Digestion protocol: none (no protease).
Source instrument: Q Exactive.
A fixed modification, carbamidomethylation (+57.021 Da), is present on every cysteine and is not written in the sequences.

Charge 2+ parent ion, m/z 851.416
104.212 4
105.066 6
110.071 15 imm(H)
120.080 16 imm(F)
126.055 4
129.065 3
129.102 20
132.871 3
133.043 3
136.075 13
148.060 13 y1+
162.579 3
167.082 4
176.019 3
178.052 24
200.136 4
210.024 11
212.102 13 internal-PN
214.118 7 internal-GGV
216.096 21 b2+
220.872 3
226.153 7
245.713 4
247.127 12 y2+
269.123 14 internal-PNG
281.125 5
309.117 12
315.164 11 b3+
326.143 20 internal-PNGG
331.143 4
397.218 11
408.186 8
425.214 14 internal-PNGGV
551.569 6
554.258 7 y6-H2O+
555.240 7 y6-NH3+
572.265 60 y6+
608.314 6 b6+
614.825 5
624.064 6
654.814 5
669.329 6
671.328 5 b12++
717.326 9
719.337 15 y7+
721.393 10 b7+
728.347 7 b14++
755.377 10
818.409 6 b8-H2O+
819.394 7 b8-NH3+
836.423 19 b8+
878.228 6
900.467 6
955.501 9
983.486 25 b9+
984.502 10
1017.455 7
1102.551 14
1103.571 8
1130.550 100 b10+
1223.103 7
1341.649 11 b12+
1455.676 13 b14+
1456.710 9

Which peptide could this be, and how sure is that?
SQVVGHLDFFPNGGVE 0.99

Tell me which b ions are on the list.
b2, b3, b6, b7, b8, b9, b10, b12 and b14.

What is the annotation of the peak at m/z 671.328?
m/z 671.328 corresponds to b12++, i.e. the first 12 residues (SQVVGHLDFFPN), charge 2+.